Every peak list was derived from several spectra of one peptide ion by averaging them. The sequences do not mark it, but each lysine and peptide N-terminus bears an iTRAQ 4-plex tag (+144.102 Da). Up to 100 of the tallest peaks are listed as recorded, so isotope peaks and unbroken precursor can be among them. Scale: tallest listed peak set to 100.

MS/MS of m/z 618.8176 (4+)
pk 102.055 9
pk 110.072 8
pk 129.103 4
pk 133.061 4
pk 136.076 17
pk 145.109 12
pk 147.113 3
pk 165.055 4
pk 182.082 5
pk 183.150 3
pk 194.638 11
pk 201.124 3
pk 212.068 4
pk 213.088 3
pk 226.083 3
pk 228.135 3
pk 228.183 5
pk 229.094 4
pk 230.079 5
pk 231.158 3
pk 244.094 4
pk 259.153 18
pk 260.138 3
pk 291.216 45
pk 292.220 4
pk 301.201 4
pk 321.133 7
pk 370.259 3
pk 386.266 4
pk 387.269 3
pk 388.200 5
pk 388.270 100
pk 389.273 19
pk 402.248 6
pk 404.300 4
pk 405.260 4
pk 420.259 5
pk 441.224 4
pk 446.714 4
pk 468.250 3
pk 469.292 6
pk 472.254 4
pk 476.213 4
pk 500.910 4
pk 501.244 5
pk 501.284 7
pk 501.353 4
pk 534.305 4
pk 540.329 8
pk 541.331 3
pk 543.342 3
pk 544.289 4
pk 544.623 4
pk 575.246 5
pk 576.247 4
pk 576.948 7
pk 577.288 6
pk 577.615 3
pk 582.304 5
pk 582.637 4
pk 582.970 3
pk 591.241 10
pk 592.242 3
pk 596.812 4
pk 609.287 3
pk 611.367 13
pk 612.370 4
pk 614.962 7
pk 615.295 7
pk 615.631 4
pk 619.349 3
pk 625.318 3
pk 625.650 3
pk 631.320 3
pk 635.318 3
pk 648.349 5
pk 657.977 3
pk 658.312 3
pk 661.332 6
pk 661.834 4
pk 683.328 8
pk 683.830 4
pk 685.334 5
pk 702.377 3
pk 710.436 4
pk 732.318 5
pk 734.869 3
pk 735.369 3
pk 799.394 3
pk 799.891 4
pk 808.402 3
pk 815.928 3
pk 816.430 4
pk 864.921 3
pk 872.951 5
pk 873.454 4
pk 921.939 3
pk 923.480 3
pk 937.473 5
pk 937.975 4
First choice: NPIAAVTHNRS(+79.97)DLDNEIPK (prob. 70%); or NPIAAVT(+79.97)HNRSDLDNEIPK (prob. 30%)
Fragment ions for the leading candidate: 102.055 [immonium E]; 110.072 [immonium H]; 145.109 [tag ion]; 194.638 [y2(2+)]; 201.124 [internal-VT]; 226.083 [internal-NE-H2O]; 230.079 [internal-DN]; 231.158 [a1]; 244.094 [internal-NE]; 259.153 [b1]; 291.216 [y1]; 292.220 [y1+i]; 370.259 [y2-H2O]; 388.270 [y2]; 389.273 [y2+i]; 469.292 [b3]; 500.910 [b12(3+)]; 501.244 [b12(3+)+i]; 501.353 [y3]; 540.329 [b4]; 541.331 [b4+i]; 544.289 [y8(2+)]; 576.948 [b14(3+)]; 577.288 [b14(3+)+i]; 577.615 [b14(3+)+2i]; 611.367 [b5]; 612.370 [b5+i]; 614.962 [b15(3+)]; 615.295 [b15(3+)+i]; 615.631 [b15(3+)+2i]; 657.977 [b16(3+)]; 658.312 [b16(3+)+i]; 710.436 [b6]; 815.928 [b14-H3PO4(2+)]; 816.430 [b14-H3PO4(2+)+i]; 864.921 [b14(2+)]; 872.951 [b15-H3PO4(2+)]; 873.454 [b15-H3PO4(2+)+i]; 921.939 [b15(2+)]; 937.473 [b16-H3PO4(2+)]; 937.975 [b16-H3PO4(2+)+i]

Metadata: Taxonomy: Plasmodium falciparum. Frag. method: HCD.